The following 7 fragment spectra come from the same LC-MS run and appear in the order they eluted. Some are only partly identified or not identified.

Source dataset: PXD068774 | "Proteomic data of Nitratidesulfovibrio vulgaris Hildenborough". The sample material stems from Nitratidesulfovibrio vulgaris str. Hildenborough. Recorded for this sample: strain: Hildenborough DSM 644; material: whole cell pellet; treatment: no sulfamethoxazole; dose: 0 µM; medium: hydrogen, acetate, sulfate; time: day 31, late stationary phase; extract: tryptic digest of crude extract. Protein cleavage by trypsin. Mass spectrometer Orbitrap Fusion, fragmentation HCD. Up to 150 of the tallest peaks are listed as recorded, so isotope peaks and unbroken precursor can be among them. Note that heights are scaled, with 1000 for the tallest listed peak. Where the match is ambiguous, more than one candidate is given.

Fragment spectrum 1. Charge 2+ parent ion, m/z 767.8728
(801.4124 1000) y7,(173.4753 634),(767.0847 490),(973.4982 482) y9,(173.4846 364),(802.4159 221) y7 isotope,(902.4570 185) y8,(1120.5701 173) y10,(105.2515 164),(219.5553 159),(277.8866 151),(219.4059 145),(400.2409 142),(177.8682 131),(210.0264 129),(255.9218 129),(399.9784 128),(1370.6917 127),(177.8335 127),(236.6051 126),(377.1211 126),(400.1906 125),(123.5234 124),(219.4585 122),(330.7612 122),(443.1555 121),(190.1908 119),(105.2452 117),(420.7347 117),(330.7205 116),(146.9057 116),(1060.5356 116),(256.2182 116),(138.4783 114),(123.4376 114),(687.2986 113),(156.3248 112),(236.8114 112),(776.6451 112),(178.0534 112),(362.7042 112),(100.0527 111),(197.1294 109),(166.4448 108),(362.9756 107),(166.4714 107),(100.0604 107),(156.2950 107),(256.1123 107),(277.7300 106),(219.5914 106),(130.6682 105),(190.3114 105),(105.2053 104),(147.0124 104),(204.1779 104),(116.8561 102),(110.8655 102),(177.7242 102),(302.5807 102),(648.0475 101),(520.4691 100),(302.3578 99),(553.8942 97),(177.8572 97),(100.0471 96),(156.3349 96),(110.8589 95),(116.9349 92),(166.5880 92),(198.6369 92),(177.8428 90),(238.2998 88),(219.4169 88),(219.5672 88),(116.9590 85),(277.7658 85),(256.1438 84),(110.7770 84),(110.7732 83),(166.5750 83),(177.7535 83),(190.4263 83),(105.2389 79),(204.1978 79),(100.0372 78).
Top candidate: VADEFATPSDDLVR (prob. 90%)
Error: -0.0 ppm
Explained intensity: 17%
Source protein: Restriction endonuclease type I HsdR N-terminal domain-containing protein (DVU_2837, Q727L8)

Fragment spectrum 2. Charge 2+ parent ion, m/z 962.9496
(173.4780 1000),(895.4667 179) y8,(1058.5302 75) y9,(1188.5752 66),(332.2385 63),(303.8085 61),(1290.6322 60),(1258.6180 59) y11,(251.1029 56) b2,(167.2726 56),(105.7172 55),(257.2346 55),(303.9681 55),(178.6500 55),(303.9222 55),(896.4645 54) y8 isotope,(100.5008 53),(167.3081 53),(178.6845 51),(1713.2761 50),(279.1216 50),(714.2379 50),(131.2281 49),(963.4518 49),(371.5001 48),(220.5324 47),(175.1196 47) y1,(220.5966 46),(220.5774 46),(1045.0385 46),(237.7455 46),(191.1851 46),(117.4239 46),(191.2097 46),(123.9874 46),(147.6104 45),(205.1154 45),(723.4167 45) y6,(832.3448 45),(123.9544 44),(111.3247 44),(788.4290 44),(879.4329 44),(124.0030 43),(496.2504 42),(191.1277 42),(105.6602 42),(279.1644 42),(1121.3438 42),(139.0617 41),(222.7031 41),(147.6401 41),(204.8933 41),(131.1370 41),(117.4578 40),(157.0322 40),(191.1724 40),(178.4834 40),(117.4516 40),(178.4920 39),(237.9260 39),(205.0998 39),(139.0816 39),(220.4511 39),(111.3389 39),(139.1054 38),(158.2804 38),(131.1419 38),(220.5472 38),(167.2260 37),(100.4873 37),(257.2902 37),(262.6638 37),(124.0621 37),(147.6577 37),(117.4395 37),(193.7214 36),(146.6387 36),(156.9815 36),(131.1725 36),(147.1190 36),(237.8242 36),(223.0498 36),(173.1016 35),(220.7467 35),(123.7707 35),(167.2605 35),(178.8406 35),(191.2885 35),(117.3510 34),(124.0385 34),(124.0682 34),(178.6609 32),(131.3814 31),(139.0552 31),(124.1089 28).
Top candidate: YSISDTAEYGDYVTGKR (prob. 90%)
Error: -0.2 ppm
Explained intensity: 10%
Source protein: Ketol-acid reductoisomerase (NADP(+)) (ilvC, Q72CA6)

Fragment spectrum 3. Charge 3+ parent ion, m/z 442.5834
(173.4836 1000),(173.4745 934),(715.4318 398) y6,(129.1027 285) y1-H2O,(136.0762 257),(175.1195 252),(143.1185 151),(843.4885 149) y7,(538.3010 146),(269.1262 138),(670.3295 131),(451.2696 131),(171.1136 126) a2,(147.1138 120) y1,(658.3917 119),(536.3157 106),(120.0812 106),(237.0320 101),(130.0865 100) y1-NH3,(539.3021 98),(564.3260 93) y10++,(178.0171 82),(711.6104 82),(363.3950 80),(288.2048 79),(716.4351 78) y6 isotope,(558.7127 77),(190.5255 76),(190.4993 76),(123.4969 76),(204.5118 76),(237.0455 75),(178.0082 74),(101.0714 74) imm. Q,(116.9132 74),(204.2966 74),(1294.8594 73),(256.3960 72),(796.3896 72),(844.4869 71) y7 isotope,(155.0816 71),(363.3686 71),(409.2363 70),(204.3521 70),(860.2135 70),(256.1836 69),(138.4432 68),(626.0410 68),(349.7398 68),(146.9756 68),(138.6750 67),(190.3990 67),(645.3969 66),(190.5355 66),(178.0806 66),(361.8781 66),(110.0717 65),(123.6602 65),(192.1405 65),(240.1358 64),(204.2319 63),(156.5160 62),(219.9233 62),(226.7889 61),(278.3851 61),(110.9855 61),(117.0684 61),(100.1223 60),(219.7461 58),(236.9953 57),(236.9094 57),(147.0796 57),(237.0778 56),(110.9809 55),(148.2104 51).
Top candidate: TPGNIQAIRPMK (prob. 90%)
Error: -0.1 ppm
Explained intensity: 17%
Source protein: Cell shape-determining protein MreB (mreB-1, Q72DZ0)

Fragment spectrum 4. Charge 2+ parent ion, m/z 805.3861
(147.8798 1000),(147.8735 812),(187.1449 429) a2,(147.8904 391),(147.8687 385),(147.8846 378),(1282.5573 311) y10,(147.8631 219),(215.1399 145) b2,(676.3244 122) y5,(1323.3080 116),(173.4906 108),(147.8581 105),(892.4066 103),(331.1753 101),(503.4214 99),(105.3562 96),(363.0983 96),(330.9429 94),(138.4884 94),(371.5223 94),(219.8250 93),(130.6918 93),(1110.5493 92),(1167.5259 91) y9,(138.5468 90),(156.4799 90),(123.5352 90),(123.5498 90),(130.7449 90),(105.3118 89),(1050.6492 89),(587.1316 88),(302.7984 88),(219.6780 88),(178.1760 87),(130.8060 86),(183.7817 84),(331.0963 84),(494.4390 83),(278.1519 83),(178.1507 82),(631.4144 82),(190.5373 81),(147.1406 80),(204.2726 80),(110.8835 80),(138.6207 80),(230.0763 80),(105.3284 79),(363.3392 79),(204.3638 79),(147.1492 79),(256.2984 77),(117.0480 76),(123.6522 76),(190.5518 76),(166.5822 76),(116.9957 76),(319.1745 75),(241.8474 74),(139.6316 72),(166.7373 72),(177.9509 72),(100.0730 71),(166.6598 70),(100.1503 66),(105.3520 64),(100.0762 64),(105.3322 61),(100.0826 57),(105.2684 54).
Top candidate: TLLDYDNVMNQQR (prob. 90%)
Error: +0.6 ppm
Explained intensity: 12%
Source protein: Protein translocase subunit SecA (secA, Q72DV4)

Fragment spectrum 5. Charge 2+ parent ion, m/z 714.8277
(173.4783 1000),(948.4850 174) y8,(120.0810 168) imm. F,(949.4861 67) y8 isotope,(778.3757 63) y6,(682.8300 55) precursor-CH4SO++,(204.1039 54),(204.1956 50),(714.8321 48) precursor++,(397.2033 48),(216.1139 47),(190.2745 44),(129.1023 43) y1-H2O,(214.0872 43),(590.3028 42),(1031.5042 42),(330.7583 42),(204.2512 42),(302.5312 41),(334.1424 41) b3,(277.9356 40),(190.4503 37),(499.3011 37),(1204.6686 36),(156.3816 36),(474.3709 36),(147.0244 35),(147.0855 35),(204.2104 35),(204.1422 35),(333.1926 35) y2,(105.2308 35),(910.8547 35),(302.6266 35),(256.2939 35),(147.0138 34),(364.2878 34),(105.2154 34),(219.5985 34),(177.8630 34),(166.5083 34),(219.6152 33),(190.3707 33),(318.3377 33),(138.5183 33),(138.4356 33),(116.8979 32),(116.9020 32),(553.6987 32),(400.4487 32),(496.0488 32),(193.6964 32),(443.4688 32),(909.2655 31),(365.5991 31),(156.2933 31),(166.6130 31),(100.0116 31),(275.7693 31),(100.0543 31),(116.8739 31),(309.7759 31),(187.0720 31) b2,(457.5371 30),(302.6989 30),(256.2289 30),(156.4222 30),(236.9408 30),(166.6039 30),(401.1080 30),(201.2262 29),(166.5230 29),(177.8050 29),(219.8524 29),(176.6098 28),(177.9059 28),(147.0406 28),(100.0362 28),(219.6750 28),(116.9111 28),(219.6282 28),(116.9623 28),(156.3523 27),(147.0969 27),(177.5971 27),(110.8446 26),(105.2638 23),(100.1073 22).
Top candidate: ADFM[+15.9949]GLDDSKWK (prob. 90%)
Error: +1.2 ppm
Explained intensity: 17%
Source protein: Adenylyl-sulphate reductase, alpha subunit (aprA, Q72DT2)

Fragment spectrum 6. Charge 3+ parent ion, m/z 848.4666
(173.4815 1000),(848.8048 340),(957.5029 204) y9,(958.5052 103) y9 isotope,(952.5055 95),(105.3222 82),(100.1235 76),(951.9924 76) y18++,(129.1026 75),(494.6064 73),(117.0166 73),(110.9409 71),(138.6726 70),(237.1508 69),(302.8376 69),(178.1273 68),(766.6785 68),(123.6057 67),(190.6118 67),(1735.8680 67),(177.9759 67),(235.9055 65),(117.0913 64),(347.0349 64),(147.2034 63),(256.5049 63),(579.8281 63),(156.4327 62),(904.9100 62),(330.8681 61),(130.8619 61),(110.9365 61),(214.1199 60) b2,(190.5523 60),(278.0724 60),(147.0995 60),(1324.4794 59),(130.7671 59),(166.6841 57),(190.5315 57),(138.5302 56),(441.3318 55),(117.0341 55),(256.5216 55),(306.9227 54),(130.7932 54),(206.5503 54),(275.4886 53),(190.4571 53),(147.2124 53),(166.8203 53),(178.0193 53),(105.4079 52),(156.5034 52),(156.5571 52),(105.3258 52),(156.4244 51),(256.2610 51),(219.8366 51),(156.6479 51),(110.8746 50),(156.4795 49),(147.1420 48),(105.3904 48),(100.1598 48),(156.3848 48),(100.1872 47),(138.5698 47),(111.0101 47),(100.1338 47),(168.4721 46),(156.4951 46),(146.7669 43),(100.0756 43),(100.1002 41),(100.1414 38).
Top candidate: VNVSIKPSALYSQAKPVDVEGSVR (prob. 60%); alternatively something else (prob. 40%)

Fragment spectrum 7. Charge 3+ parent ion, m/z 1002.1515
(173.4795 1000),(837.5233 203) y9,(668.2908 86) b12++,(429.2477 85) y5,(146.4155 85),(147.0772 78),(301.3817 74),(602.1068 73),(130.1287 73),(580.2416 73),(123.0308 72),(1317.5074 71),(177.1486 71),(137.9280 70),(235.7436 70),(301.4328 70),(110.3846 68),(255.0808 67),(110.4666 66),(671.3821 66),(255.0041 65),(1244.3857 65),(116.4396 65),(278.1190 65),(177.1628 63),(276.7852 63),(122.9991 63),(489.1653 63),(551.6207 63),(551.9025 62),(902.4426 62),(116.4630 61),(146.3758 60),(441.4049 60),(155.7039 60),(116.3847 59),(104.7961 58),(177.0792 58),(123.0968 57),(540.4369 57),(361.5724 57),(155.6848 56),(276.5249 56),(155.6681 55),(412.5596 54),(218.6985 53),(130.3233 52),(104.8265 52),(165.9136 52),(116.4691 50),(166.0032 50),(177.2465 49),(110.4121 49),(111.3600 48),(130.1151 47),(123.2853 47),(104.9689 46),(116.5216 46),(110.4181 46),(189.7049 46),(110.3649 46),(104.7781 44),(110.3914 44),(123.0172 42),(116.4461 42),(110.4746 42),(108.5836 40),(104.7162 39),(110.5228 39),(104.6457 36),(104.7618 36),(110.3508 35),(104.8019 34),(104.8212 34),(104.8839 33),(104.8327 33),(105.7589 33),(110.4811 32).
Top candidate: VPYTGDMDTFAHVVQSC[+57.0215]C[+57.0215]VPVVIAGGPK (prob. 60%); alternatively something else (prob. 40%)